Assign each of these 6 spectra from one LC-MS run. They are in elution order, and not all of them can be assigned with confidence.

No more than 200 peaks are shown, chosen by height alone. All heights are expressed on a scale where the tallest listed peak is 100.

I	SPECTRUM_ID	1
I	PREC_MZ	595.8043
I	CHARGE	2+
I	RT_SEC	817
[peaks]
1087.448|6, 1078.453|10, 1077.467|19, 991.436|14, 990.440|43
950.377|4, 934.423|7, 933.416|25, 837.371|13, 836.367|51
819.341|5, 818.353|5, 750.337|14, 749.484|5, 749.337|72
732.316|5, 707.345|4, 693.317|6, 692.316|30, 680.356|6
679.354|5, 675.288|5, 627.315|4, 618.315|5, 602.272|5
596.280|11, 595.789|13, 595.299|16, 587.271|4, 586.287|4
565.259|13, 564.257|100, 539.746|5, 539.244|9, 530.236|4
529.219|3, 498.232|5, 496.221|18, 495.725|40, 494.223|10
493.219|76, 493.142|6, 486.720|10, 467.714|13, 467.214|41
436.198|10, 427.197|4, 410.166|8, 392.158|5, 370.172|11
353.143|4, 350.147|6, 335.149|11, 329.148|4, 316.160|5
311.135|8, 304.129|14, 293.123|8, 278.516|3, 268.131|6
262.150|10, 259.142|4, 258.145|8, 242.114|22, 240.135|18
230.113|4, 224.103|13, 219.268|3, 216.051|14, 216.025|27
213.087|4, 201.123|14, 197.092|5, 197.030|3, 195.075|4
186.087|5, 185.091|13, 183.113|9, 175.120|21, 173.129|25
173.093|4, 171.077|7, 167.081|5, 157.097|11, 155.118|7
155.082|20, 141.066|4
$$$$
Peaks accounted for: no assignments
Match: unassigned
A peptide near this m/z would explain some peaks: LSGPSGQAGTC(+57.02)R, 2+, precursor 595.78. Ions: 175.12 y1; 201.12 b2; 258.15 b3; 335.15 y2; 436.20 y3; 493.22 y4; 564.26 y5; 692.32 y6; 749.34 y7; 836.37 y8; 933.42 y9; 990.44 y10

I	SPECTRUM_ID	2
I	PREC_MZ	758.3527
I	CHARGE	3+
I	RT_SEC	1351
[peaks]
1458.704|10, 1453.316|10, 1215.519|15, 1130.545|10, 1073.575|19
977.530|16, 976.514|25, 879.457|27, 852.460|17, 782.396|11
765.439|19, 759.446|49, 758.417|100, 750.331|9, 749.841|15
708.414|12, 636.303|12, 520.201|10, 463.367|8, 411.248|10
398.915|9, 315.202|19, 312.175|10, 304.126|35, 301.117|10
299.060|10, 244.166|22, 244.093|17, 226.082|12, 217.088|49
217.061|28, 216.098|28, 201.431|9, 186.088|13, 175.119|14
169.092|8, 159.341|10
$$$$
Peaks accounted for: 244.17 y2; 315.20 y3; 976.51 y10; 1073.58 y11; 244.09 b2; 301.12 b3; 226.08 b2-H2O; 216.10 a2
Match: NEGTYYSPSGSGPPPSGSHVAPK
Probability correct: 90%
Modifications: none; Residues whose order the peaks leave open: N1-E2, T4-G12, P14-V20, P22-K23

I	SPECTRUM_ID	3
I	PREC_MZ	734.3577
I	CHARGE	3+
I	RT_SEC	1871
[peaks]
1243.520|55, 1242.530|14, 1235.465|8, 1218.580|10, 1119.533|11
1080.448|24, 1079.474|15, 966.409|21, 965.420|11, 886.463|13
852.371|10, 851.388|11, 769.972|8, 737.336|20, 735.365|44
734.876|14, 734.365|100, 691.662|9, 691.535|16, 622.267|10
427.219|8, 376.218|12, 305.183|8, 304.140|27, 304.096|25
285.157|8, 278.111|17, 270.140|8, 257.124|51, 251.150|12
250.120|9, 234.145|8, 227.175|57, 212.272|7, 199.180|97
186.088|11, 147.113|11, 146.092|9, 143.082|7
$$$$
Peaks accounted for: no assignments
Match: not identified

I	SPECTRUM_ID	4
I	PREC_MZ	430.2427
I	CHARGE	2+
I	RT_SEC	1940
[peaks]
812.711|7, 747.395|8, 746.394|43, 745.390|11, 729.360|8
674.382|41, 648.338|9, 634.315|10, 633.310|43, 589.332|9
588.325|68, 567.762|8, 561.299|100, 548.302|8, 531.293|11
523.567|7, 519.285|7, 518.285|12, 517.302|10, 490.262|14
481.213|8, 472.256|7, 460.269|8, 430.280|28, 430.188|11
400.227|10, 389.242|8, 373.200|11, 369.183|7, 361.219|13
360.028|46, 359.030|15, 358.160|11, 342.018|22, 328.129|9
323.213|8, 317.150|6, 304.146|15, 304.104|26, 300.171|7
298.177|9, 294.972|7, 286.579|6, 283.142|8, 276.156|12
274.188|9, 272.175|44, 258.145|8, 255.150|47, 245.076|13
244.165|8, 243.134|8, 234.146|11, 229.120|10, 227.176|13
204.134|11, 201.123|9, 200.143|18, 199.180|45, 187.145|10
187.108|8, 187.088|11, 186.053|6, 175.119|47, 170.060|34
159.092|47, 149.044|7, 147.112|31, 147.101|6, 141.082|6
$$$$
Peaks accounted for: 147.11 y1; 276.16 y2; 389.24 y3; 518.29 y4; 633.31 y5; 746.39 y6; 227.18 b2; 258.15 y2-H2O; 729.36 y6-NH3; 199.18 a2; 519.29 y4 isotope; 634.32 y5 isotope; 747.40 y6 isotope
Match: ILDELEK
Probability correct: 45%
Could also be: LLDEIEK 45%
Mass alone cannot separate the I and L versions.

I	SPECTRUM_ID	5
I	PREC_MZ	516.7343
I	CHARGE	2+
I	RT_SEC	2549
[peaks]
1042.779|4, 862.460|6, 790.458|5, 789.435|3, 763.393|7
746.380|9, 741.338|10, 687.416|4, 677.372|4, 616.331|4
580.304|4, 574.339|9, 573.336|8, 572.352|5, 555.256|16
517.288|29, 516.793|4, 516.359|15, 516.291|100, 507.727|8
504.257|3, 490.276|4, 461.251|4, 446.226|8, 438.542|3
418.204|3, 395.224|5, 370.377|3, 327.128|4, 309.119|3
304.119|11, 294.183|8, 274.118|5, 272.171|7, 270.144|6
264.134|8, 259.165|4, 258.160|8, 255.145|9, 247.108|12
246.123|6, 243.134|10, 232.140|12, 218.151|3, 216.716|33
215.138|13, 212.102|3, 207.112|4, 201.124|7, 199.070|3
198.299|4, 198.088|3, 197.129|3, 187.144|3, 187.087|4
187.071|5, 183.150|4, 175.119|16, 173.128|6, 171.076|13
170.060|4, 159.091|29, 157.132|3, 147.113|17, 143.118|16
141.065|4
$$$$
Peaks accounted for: 147.11 y1; 294.18 y2; 395.22 y3; 555.26 y4; 741.34 y5; 274.12 b2-H2O; 264.13 a2; 507.73 p-H2O++; 159.09 imm W
Match: QYWC(+57.02)TFK
Probability correct: 85%
Modifications: carbamidomethylation on C4; Residues whose order the peaks leave open: Q1-Y2

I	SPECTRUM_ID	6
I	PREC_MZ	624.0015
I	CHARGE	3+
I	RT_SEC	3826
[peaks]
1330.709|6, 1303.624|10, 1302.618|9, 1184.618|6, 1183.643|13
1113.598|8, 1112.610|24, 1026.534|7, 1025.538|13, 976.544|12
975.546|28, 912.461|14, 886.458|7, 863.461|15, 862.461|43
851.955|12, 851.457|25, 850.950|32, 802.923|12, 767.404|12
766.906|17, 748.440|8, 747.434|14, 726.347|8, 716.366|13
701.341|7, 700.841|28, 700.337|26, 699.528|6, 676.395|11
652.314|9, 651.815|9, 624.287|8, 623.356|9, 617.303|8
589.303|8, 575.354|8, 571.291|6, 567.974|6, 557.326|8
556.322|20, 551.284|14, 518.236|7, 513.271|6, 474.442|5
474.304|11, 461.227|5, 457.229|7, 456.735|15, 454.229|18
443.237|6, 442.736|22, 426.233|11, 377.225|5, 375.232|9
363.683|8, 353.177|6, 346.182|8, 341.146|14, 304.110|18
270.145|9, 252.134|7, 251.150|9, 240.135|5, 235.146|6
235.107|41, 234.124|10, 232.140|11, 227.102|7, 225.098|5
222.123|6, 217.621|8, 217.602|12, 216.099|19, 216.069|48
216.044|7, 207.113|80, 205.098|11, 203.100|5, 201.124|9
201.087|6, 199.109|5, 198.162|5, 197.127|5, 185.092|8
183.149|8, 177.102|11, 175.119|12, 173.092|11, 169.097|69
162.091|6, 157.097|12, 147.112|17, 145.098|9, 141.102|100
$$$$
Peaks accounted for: no assignments
Match: unknown

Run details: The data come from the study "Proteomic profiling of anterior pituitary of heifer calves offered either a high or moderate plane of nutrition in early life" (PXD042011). Source species: Bos taurus. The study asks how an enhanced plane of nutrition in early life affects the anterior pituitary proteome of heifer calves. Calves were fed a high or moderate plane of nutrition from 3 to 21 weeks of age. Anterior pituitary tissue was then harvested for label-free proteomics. Conditions of this sample: material: anterior pituitary; treatment: high plane of nutrition; time: 21 weeks of age. The proteins were cleaved with trypsin. Fragmentation by HCD; spectra measured on Q Exactive HF.